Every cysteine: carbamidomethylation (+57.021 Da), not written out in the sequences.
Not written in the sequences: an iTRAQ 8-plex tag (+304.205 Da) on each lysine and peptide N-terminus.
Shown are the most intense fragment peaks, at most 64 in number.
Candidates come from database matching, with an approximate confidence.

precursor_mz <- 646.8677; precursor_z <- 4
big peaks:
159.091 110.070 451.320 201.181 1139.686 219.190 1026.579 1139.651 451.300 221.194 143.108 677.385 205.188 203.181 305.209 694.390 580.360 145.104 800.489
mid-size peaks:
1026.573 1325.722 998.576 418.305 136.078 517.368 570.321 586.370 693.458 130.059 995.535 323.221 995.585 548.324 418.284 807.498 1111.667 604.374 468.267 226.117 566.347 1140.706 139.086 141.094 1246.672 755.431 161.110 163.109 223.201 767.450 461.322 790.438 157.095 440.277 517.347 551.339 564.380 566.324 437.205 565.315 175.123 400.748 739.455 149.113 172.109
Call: RIPEPELWLAVGPQQDK (99%)
Modifications: only the fixed ones; Theoretical neutral mass: 2583.4634 Da; Precursor error: -8.4 ppm; Share of listed intensity explained: 31%; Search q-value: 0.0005; Source protein: Fucose kinase (FCSK, A0ABI7WAI7); Position in protein: 773-789
Peak identities:
imm(W): 159.091
cleaved tag: 305.209
b4++: 400.748
b5-H2O++: 440.277
y1: 451.320
b1: 461.322
y2-H2O: 548.324
y8-NH3++: 565.315
y2: 566.347
y3-NH3: 677.385
y3: 694.390
b10++: 755.431
b4: 800.489
b6: 1026.579
a7: 1111.667
b7: 1139.686

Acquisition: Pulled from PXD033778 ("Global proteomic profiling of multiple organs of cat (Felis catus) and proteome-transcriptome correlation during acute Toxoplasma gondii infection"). Species: Felis catus. Conditions of this sample: time: 7 days post-infection. Proteins were subjected to digestion with trypsin. The mass spectrometer was TripleTOF 5600.